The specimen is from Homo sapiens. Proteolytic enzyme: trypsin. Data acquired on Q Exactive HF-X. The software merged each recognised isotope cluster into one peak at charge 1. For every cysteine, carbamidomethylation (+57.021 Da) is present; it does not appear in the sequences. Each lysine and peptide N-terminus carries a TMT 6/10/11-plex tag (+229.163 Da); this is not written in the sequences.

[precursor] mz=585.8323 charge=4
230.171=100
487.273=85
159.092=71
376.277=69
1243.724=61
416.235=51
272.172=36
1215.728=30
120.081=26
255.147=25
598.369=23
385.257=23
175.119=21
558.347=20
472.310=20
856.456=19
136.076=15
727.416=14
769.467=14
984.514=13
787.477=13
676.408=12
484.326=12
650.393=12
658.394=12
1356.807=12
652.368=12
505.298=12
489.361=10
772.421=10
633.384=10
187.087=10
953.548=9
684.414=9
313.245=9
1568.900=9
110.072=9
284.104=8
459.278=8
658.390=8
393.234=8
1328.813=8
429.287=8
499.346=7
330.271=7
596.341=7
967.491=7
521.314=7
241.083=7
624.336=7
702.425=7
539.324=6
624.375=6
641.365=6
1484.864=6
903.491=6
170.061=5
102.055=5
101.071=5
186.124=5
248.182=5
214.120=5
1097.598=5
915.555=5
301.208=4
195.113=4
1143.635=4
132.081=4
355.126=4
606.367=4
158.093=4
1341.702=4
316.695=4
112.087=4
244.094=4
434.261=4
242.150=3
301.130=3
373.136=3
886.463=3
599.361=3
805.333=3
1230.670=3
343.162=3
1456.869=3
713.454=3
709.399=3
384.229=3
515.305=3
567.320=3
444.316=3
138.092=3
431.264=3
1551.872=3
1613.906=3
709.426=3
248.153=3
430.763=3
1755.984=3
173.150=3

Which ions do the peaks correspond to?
{"175.119": "y1+", "272.172": "y2+", "385.257": "y3+", "484.326": "y4+", "598.369": "y5+", "727.416": "y6+", "856.456": "y7+", "984.514": "y8+", "1097.598": "y9+", "1568.900": "y11+", "301.208": "b1+", "416.235": "b2+", "487.273": "b3+", "772.421": "b5+", "886.463": "b6+", "1243.724": "b7+", "1356.807": "b8+", "1484.864": "b9+", "1613.906": "b10+", "158.093": "y1-NH3+", "255.147": "y2-NH3+", "709.399": "y6-H2O+", "967.491": "y8-NH3+", "1551.872": "y11-NH3+", "459.278": "a3+", "1215.728": "a7+", "1328.813": "a8+", "1456.869": "a9+", "186.124": "internal NV-CO", "214.120": "internal NV", "242.150": "internal IQ", "244.094": "internal EN", "301.130": "internal WN", "343.162": "internal ENV", "355.126": "internal EEN-H2O", "373.136": "internal EEN", "444.316": "internal NK-CO", "472.310": "internal NK", "658.390": "internal WNK", "713.454": "internal NKIQ", "101.071": "Q immonium", "102.055": "E immonium", "112.087": "R-NH3 immonium", "159.092": "W immonium", "230.171": "tag ion"}

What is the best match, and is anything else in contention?
ADAVWNKIQEENVIPR (99%)

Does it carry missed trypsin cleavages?
The peptide has 1, after K7.